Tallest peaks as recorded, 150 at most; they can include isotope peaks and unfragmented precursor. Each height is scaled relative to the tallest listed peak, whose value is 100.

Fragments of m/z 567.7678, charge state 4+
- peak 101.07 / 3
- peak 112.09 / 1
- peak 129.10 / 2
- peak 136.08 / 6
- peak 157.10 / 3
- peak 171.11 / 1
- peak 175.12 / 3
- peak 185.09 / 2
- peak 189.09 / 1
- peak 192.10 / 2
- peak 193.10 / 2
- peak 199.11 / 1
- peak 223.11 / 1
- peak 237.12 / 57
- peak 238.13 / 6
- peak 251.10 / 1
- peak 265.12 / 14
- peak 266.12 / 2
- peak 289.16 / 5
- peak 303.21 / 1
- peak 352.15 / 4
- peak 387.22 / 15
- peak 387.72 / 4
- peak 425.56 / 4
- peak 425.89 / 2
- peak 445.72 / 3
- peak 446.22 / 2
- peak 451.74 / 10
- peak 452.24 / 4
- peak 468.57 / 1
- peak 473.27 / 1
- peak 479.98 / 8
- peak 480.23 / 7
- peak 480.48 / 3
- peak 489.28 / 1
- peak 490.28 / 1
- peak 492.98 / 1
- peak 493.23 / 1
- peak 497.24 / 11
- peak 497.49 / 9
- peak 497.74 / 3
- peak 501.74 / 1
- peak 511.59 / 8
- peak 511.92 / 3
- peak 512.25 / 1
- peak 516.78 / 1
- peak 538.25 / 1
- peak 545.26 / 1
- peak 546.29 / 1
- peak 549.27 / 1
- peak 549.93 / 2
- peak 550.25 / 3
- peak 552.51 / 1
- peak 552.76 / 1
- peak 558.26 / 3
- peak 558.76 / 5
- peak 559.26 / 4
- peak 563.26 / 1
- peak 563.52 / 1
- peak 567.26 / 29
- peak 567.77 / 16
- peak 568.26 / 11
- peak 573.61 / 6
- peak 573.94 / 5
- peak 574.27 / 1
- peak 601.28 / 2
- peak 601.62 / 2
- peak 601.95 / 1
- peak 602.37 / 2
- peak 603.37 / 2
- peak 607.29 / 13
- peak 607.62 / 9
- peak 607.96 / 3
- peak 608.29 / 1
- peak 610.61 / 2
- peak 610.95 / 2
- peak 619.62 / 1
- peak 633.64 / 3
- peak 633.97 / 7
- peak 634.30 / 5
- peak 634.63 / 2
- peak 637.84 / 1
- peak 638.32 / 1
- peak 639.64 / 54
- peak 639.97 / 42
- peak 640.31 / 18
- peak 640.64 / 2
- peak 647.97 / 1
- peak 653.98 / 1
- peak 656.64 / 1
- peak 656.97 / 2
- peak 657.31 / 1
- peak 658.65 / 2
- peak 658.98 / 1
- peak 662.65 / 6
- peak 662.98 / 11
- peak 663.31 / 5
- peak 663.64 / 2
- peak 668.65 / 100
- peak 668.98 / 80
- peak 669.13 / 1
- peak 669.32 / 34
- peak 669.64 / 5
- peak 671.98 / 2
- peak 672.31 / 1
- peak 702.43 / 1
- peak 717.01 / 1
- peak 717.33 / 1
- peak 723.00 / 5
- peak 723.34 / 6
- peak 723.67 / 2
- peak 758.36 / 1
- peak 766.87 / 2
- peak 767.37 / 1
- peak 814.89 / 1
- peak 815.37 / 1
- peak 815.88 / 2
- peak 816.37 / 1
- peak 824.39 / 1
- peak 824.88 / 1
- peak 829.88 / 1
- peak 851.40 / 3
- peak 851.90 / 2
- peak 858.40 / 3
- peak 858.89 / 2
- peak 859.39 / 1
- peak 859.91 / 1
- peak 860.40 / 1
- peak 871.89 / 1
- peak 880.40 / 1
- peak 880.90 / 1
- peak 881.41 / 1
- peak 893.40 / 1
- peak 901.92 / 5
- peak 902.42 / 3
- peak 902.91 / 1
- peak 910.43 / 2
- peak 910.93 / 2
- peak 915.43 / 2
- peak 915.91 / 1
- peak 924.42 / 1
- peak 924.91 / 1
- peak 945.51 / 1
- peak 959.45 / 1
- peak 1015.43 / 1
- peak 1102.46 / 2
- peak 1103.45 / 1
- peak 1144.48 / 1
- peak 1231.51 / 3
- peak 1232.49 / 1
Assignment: TYSPTADEETRDEARKENR
Match confidence: 99%
Molecular formula: C91H146N30O38; Mass error: +0.3 ppm; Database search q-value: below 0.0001; Protein match: OmpA/MotB domain protein (Amuc_0682, B2UPY4); Location: 413-431; Taxon: Akkermansia muciniphila; Stretches of unproven order: T10-D12, A14-E17
Ion assignments: y1+ (175.12) | y2+ (289.16) | y6++ (387.22) | y7++ (451.74) | y10++ (637.84) | y10+++ (425.56) | y11+++ (468.57) | y12++ (766.87) | y12+++ (511.59) | y13++ (824.39) | y13+++ (549.93) | y14+++ (573.61) | y15++ (910.43) | y15+++ (607.29) | y16+++ (639.64) | y16++++ (479.98) | y17+++ (668.65) | y17++++ (501.74) | y18+++ (723.00) | b2+ (265.12) | b3+ (352.15) | b5+ (550.25) | y12-NH3++ (758.36) | y13-NH3++ (815.88) | y14-NH3++ (851.40) | y15-NH3++ (901.92) | a2+ (237.12) | parent-H2O++++ (563.26) | parent-NH3++++ (563.52) | int(SP-CO) (157.10) | int(PT-CO) (171.11) | int(SP) (185.09) | int(PT) (199.11) | int(YS-CO) (223.11) | int(YS) (251.10) | imm. R-NH3 (112.09) | imm. Y (136.08) | a2+ 13C (238.13) | b2+ 13C (266.12) | y6++ 13C (387.72) | y10+++ 13C (425.89) | y7++ 13C (452.24) | y16++++ 13C (480.23) | y16++++ 13C2 (480.48) | y12+++ 13C (511.92) | y12+++ 13C2 (512.25) | y14+++ 13C (573.94) | y14+++ 13C2 (574.27) | y15+++ 13C (607.62) | y15+++ 13C2 (607.96) | y15+++ 13C3 (608.29) | y16+++ 13C (639.97) | y16+++ 13C2 (640.31) | y16+++ 13C3 (640.64) | y17+++ 13C (668.98) | y17+++ 13C2 (669.32) | y18+++ 13C (723.34) | y18+++ 13C2 (723.67) | y12++ 13C (767.37) | y14-NH3++ 13C (851.90) | y15-NH3++ 13C (902.42) | y15++ 13C (910.93)

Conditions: The origin of the sample is Akkermansia muciniphila ATCC BAA-835. The proteins underwent trypsin digestion. Mass spectrometer Orbitrap Exploris 480, fragmentation HCD.